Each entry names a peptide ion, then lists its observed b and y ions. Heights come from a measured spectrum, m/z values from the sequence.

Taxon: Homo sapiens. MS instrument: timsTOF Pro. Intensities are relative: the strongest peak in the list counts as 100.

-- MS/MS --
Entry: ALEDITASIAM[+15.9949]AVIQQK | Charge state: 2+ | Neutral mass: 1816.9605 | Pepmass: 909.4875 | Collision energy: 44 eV
275.171=44 [y2+]
314.171=51 [b3+]
403.230=76 [y3+]
429.198=75 [b4+]
516.314=100 [y4+]
542.282=19 [b5+]
615.382=16 [y5+]
643.330=35 [b6+]
686.420=20 [y6+]
714.367=35 [b7+]
801.399=25 [b8+]
833.455=35 [y7+]
904.492=37 [y8+]
914.483=39 [b9+]
1017.576=32 [y9+]
1104.608=25 [y10+]
1132.555=6 [b11+]
1175.645=18 [y11+]
1203.593=23 [b12+]
1276.693=43 [y12+]
1389.777=23 [y13+]

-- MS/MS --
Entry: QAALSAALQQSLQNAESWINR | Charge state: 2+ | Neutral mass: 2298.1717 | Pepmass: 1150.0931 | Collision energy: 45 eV
271.140=13 [b3+]
289.162=77 [y2+]
384.224=61 [b4+]
402.246=53 [y3+]
542.293=50 [b6+]
588.325=52 [y4+]
613.330=22 [b7+]
675.357=22 [y5+]
726.414=11 [b8+]
804.400=27 [y6+]
854.473=57 [b9+]
875.437=48 [y7+]
989.480=100 [y8+]
1069.564=12 [b11+]
1117.538=22 [y9+]
1445.713=40 [y12+]

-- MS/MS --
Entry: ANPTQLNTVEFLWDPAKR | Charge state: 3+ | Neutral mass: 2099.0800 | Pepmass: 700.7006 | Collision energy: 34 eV
186.087=9 [b2+]
236.156=9 [y4++]
283.140=8 [b3+]
293.669=8 [y5++]
303.214=5 [y2+]
374.251=15 [y3+]
384.188=9 [b4+]
386.709=10 [y6++]
443.251=12 [y7++]
471.304=100 [y4+]
512.246=8 [b5+]
516.785=9 [y8++]
581.306=10 [y9++]
586.331=66 [y5+]
625.330=5 [b6+]
630.840=17 [y10++]
681.364=20 [y11++]
738.386=29 [y12++]
739.373=12 [b7+]
772.410=69 [y6+]
794.928=27 [y13++]
840.421=10 [b8+]
858.957=15 [y14++]
885.494=28 [y7+]
909.481=12 [y15++]
939.489=9 [b9+]
958.007=24 [y16++]
1015.029=7 [y17++]
1032.562=14 [y8+]
1068.532=2 [b10+]
1161.605=7 [y9+]
1215.600=7 [b11+]
1260.674=5 [y10+]
1361.721=4 [y11+]
1475.764=1 [y12+]
1588.848=4 [y13+]

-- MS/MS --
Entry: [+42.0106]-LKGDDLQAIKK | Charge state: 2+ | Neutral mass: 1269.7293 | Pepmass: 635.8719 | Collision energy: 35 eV
275.208=33 [y2+]
284.197=48 [b2+]
388.292=65 [y3+]
459.329=58 [y4+]
571.272=31 [b5+]
587.388=24 [y5+]
684.356=40 [b6+]
700.472=35 [y6+]
812.415=30 [b7+]
815.499=23 [y7+]
883.452=36 [b8+]
930.525=57 [y8+]
987.547=100 [y9+]
1115.642=27 [y10+]

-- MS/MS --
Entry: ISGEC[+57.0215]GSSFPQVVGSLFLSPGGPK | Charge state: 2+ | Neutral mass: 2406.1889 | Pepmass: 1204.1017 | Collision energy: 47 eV
455.261=100 [y5+]
542.293=52 [y6+]
547.218=35 [b5+]
691.272=98 [b7+]
778.304=100 [b8+]
802.446=84 [y8+]
925.372=37 [b9+]
1059.583=90 [y11+]
1158.652=89 [y12+]

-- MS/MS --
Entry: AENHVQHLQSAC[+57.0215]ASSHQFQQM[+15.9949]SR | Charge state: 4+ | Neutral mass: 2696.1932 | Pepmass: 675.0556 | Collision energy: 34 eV
315.130=94 [b3+]
340.162=62 [b6++]
408.691=68 [b7++]
409.186=80 [y3+]
452.189=70 [b4+]
465.233=71 [b8++]
529.262=56 [b9++]
537.245=52 [y4+]
539.248=77 [y8++]
551.257=100 [b5+]
582.764=37 [y9++]
626.280=94 [y10++]
661.799=62 [y11++]
665.304=43 [y5+]
679.316=42 [b6+]
741.814=62 [y12++]
777.333=11 [y13++]
812.372=23 [y6+]
816.375=40 [b7+]
929.459=9 [b8+]
940.431=51 [y7+]
941.420=47 [y16++]
1016.956=11 [b18++]
1057.517=29 [b9+]
1077.489=46 [y8+]
1482.621=45 [y12+]
1620.718=10 [b15+]

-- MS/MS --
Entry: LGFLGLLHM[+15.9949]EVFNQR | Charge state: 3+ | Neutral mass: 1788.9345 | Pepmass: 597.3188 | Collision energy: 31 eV
318.181=39 [b3+]
417.220=15 [y3+]
431.265=33 [b4+]
470.221=51 [y7++]
488.287=29 [b5+]
538.751=48 [y8++]
564.289=50 [y4+]
564.299=40 [b10++]
595.293=42 [y9++]
601.371=15 [b6+]
651.835=43 [y10++]
663.357=41 [y5+]
680.346=100 [y11++]
687.368=22 [b12++]
736.888=86 [y12++]
744.389=25 [b13++]
792.400=60 [y6+]
808.419=46 [b14++]
810.422=29 [y13++]
838.932=44 [y14++]
939.435=34 [y7+]
1076.494=32 [y8+]
1127.592=30 [b10+]

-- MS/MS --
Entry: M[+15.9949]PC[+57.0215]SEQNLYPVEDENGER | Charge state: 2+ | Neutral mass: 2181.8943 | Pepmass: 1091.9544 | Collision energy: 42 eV
245.095=100 [b2+]
719.295=17 [y6+]
749.259=86 [b6+]
848.338=85 [y7+]
863.302=37 [b7+]
1044.459=51 [y9+]
1139.450=20 [b9+]
1207.523=39 [y10+]

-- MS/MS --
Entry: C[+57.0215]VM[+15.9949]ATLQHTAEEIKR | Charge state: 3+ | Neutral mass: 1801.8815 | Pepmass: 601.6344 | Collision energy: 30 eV
303.214=58 [y2+]
407.142=40 [b3+]
416.298=29 [y3+]
478.179=50 [b4+]
492.267=36 [y8++]
529.742=47 [b9++]
545.341=35 [y4+]
556.296=32 [y9++]
579.227=43 [b5+]
612.838=37 [y10++]
663.362=100 [y11++]
674.383=86 [y5+]
698.881=62 [y12++]
745.420=56 [y6+]
772.398=50 [y13++]
821.933=67 [y14++]
846.468=42 [y7+]
983.527=27 [y8+]

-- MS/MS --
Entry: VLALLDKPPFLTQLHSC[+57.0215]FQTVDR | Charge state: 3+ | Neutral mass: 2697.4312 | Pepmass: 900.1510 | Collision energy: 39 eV
213.160=82 [b2+]
284.197=72 [b3+]
397.281=25 [b4+]
510.365=35 [b5+]
625.392=96 [b6+]
753.487=41 [b7+]
876.430=92 [y14++]
924.957=75 [y15++]
973.483=91 [y16++]
1037.531=100 [y17++]
1041.066=99 [b18++]
1095.044=62 [y18++]
1105.096=56 [b19++]
1149.511=92 [y9+]
1207.745=32 [b11+]
1308.793=32 [b12+]

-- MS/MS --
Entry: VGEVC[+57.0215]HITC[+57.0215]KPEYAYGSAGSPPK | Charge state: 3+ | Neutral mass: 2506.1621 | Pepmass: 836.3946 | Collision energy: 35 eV
244.166=56 [y2+]
286.140=48 [b3+]
341.218=74 [y3+]
385.208=65 [b4+]
428.250=34 [y4+]
432.217=54 [y9++]
467.735=53 [y10++]
485.272=67 [y5+]
545.239=91 [b5+]
556.309=50 [y6+]
592.781=47 [b10++]
641.308=57 [b11++]
643.341=23 [y7+]
662.314=85 [y13++]
682.298=51 [b6+]
700.362=40 [y8+]
705.829=62 [b12++]
726.362=65 [y14++]
787.361=40 [b13++]
795.382=53 [b7+]
806.377=45 [y15++]
822.879=50 [b14++]
856.901=52 [y16++]
863.426=60 [y9+]
896.429=26 [b8+]
904.411=40 [b15++]
913.443=77 [y17++]
934.463=32 [y10+]
976.438=7 [b17++]
981.973=60 [y18++]
1040.467=21 [b19++]
1056.460=33 [b9+]
1061.988=100 [y19++]
1083.983=64 [b20++]
1097.526=28 [y11+]
1111.522=48 [y20++]
1132.509=58 [b21++]
1184.555=47 [b10+]
1226.569=28 [y12+]
1323.622=14 [y13+]

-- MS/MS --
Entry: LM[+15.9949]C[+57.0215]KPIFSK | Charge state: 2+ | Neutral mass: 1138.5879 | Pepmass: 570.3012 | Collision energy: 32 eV
234.145=36 [y2+]
261.127=27 [b2+]
381.213=36 [y3+]
421.157=29 [b3+]
494.297=28 [y4+]
549.252=21 [b4+]
591.350=100 [y5+]
646.305=19 [b5+]
719.445=45 [y6+]
759.389=13 [b6+]
879.476=33 [y7+]
906.458=21 [b7+]
993.490=29 [b8+]
1026.511=42 [y8+]

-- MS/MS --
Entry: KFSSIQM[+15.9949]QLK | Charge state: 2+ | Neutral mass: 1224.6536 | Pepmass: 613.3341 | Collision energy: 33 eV
260.197=100 [y2+]
363.203=65 [b3+]
388.255=42 [y3+]
450.235=44 [b4+]
535.291=68 [y4+]
563.319=23 [b5+]
663.349=52 [y5+]
691.377=40 [b6+]
776.433=57 [y6+]
838.413=43 [b7+]
863.466=28 [y7+]
950.498=57 [y8+]
966.471=10 [b8+]
1097.566=47 [y9+]